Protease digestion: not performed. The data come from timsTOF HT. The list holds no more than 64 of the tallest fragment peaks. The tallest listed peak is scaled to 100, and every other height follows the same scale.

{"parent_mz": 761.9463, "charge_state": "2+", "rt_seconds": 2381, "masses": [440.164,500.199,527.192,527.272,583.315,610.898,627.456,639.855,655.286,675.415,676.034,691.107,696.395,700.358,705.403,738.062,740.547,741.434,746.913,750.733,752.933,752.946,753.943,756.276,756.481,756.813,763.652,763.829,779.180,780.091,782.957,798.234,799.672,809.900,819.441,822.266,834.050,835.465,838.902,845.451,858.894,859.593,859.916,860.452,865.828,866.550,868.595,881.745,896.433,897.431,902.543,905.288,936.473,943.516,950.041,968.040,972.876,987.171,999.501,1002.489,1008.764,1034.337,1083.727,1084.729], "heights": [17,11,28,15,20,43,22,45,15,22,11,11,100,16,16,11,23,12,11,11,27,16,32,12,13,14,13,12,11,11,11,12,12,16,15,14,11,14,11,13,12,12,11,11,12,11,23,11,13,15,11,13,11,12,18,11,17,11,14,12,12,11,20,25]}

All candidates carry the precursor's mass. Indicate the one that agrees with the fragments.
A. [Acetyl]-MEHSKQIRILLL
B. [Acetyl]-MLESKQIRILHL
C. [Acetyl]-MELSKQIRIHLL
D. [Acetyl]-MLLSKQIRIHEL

A, i.e. [Acetyl]-MEHSKQIRILLL. Matching b and y ions: 13 for A, 2 for B, 4 for C and 2 for D.

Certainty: confident, 99%
Peak identities:
b11^2+ 696.40
b10^2+ 639.86
y10^2+ 610.90
b4 527.19
parent-18^2+ 752.93
y9 iso1 1084.73
y6 740.55
y7 868.60
y5 627.46
y11^2+ 675.42
b9^2+ 583.32
y9 1083.73
b3 440.16
b5 655.29
b7 896.43